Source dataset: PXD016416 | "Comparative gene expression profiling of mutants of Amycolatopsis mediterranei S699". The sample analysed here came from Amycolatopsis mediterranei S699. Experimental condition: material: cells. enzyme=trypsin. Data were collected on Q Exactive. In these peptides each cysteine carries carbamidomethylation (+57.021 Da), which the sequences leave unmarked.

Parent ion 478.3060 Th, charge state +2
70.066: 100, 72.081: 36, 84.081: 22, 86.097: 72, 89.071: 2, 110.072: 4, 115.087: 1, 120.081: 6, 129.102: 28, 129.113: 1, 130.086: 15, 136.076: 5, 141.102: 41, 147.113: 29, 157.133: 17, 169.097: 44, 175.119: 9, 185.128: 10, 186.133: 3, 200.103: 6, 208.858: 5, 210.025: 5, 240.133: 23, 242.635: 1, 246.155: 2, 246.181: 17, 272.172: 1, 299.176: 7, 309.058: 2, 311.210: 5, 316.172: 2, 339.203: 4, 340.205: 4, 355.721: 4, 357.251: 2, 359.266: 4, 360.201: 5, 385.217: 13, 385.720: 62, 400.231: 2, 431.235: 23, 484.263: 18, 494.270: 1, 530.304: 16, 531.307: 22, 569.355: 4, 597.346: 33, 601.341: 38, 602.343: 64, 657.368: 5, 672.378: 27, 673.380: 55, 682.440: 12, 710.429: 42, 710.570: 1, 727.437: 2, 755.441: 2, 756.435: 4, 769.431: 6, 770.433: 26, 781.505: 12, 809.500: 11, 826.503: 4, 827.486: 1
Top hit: RAANALLVK (confidence 0.95)
PTMs: none; Calculated monoisotopic mass: 954.5974 Da; Explained intensity: 35%; Source protein: Enolase (eno, A0A9R0UDF2); Protein positions: 327-335; Organism: Amycolatopsis mediterranei; Neutral mass: 954.597 Da
Peak labels:
70.066: 100 (?), 72.081: 36 (imm V), 84.081: 22 (imm K-17), 86.097: 72 (imm L/I), 89.071: 2 (?), 110.072: 4 (?), 115.087: 1 (?), 120.081: 6 (?), 129.102: 28 (y1-18), 129.113: 1 (a1), 130.086: 15 (y1-17), 136.076: 5 (?), 141.102: 41 (?), 147.113: 29 (y1), 157.133: 17 (?), 169.097: 44 (?), 175.119: 9 (?), 185.128: 10 (?), 186.133: 3 (?), 200.103: 6 (?), 208.858: 5 (?), 210.025: 5 (?), 240.133: 23 (?), 242.635: 1 (b5^2), 246.155: 2 (?), 246.181: 17 (y2), 272.172: 1 (?), 299.176: 7 (b6^2), 309.058: 2 (?), 311.210: 5 (?), 316.172: 2 (?), 339.203: 4 (?), 340.205: 4 (?), 355.721: 4 (b7^2), 357.251: 2 (?), 359.266: 4 (y3), 360.201: 5 (?), 385.217: 13 (?), 385.720: 62 (?), 400.231: 2 (?), 431.235: 23 (?), 484.263: 18 (b5), 494.270: 1 (?), 530.304: 16 (?), 531.307: 22 (?), 569.355: 4 (a6), 597.346: 33 (b6), 601.341: 38 (?), 602.343: 64 (?), 657.368: 5 (?), 672.378: 27 (?), 673.380: 55 (?), 682.440: 12 (a7), 710.429: 42 (b7), 710.570: 1 (?), 727.437: 2 (?), 755.441: 2 (?), 756.435: 4 (?), 769.431: 6 (?), 770.433: 26 (?), 781.505: 12 (a8), 809.500: 11 (b8), 826.503: 4 (?), 827.486: 1 (?)
Looks chimeric with: LAPAAVANAR [z=2] - y1 175.119, b2 185.128, y2 246.155, y3 360.201, y4 431.235, y5 530.304, y6 601.341, y7 672.378, y8 769.431